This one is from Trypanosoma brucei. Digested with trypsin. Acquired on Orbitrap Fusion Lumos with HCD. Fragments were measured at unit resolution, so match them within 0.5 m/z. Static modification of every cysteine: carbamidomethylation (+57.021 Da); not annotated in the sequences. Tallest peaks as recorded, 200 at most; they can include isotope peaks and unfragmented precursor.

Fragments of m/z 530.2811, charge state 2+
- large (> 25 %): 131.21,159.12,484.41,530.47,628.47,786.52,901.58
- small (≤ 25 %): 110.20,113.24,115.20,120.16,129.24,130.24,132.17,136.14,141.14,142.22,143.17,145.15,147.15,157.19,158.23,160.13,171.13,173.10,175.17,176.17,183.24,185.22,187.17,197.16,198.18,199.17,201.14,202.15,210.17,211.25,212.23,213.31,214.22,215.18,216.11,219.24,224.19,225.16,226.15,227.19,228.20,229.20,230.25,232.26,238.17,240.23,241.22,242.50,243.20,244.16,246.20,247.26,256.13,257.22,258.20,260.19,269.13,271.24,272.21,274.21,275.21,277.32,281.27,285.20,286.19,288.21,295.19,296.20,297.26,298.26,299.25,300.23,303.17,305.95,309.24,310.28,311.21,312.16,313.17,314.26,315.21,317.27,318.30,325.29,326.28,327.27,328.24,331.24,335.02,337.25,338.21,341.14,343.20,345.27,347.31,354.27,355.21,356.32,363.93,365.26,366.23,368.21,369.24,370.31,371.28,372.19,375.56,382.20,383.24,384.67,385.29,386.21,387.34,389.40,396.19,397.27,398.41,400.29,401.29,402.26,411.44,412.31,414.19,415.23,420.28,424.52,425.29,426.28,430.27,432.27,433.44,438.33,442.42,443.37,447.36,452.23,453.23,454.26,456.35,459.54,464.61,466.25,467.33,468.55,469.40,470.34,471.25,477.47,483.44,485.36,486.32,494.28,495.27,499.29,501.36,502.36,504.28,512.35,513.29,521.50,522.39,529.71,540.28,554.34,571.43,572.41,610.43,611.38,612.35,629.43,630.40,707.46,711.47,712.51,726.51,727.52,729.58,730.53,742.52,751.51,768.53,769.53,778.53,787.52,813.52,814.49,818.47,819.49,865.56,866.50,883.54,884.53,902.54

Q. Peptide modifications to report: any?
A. No, none to report.

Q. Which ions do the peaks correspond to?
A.
- 131.21: a_2
- 628.47: y_6
- 901.58: y_9
- 786.52: y_8
- 159.12: b_2
- 484.41: y_4
- 629.43: y_6 M+1
- 175.17: y_1
- 902.54: y_9 M+1
- 274.21: b_3 or y_2
- 729.58: y_7
- 787.52: y_8 M+1
- 571.43: y_5
- 883.54: y_9-H2O
- 485.36: y_4 M+1
- 768.53: y_8-H2O
- 356.32: y_7-H2O++
- 442.42: y_9-H2O++
- 256.13: b_3-H2O
- 730.53: y_7 M+1
- 467.33: y_4-NH3
- 158.23: y_1-NH3
- 572.41: y_5 M+1
- 313.17: b_4-H2O
- 246.20: a_3
- 387.34: y_3
- 414.19: b_5-H2O
- 331.24: b_4
- 141.14: b_2-H2O
- 471.25: b_6-H2O

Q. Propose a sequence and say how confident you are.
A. SADGTGSPIVR - high

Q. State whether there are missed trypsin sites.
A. No.

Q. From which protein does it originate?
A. Fatty acid elongase 1 (ELO1, Q57UP8), residues 66 to 76.

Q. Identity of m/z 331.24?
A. m/z 331.24 = b_4; the first 4 residues (SADG), charge 1+.

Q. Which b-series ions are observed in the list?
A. b2 and b4.